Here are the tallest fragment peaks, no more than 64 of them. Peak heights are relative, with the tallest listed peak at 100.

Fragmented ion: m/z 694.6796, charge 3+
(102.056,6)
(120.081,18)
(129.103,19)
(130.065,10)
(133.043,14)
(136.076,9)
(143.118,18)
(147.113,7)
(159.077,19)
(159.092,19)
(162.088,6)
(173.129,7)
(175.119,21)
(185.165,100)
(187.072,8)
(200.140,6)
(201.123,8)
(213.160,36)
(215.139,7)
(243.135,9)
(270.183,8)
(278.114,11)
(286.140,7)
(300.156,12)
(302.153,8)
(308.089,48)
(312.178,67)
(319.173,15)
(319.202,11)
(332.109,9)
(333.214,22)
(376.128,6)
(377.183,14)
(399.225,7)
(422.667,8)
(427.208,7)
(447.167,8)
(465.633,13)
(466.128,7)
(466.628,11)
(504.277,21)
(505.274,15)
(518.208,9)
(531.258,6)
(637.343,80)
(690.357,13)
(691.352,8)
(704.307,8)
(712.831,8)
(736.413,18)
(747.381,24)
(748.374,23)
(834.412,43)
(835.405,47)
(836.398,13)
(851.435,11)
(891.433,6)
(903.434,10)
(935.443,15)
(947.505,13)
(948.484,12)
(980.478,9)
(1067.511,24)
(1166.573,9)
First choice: IVGELEQM[Oxidation]VSEDVPLDHR (confidence 0.99)
Modified residues: oxidation on M8
Formula: C88H144N24O32S
Theoretical neutral mass: 2081.0099 Da
Matched intensity: 52%
Bonds covered: 12 of 17
Source protein: Vigilin (HDLBP, Q00341)
Location: 1120-1137
Labelled peaks: 102.056 [imm. E], 159.077 [internal GE-CO], 175.119 [y1], 185.165 [a2], 187.072 [internal GE], 213.160 [b2], 215.139 [internal EL-CO], 243.135 [internal EL], 270.183 [b3], 286.140 [internal VGE], 300.156 [internal GEL], 312.178 [y2], 319.173 [y5 2+], 332.109 [internal SED], 399.225 [b4], 427.208 [y3], 637.343 [y5], 712.831 [y12-NH3 2+], 736.413 [y6], 834.412 [y7-NH3], 851.435 [y7], 903.434 [y16-CH4SO 2+], 935.443 [y16 2+], 980.478 [y8], 1067.511 [y9], 1166.573 [y10]

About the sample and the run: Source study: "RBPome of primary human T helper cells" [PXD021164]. Taxonomy: Homo sapiens. Conditions of this sample: material: CD4+ T helper cells (TH0 culture); treatment: UV crosslinking; extract: oligo-dT RNA interactome capture eluate, RNase treated. Digestion: trypsin. MS/MS on Q Exactive HF, fragmentation by HCD.